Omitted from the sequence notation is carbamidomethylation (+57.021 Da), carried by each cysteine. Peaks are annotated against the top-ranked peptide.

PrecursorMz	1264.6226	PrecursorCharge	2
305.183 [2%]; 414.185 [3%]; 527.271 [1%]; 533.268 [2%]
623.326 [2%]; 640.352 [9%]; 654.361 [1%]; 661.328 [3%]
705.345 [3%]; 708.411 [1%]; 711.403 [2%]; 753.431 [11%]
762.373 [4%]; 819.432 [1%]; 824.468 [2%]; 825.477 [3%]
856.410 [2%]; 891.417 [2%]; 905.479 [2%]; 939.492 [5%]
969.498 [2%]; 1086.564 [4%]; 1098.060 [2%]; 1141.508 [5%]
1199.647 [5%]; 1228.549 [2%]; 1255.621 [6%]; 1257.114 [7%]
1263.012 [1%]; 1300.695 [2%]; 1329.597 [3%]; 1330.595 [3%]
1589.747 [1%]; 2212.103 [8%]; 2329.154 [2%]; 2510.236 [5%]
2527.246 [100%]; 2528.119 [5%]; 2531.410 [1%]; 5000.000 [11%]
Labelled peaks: 305.183 -> y3 +ASK; 533.268 -> y5 +NN; 661.328 -> y6 +Q; 762.373 -> y7 +T; 891.417 -> y8 +E; 1141.508 -> y10 +SY; 1228.549 -> y11 +S; 1329.597 -> y12 +T; 1589.747 -> y14 +FL; 2212.103 -> y20; 414.185 -> b4; 527.271 -> b5 +L; 640.352 -> b6 +L; 753.431 -> b7 +L; 824.468 -> b8 +A; 939.492 -> b9 +D; 1086.564 -> b10 +F; 1199.647 -> b11 +L; 1300.695 -> b12 +T; 1098.060 -> y20-NH3++; 623.326 -> b6-NH3; 1255.621 -> parent-H2O++; 1330.595 -> y12 M+1
ID: MANPLLLADFLTSSYETQNNASK
Certainty: very high, 99%
PTMs: none
Chemical formula: C110H174N28O38S
Precursor error: +1.7 ppm
Measured neutral mass: 2527.231 Da
Stretches of unproven order: M1-N3, S14-Y15, A21-K23

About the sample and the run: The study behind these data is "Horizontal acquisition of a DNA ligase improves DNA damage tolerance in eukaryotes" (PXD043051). This sample is of Adineta vaga origin. Soluble protein extraction by Dounce lysis, dialysis, FASP tryptic digestion, nanoUHPLC (C18 25 cm) on timsTOF Pro (Bruker) nanoLC-MS/MS. Experimental condition: material: whole animal soluble protein extract. Protein cleavage by trypsin. Instrument | timsTOF Pro.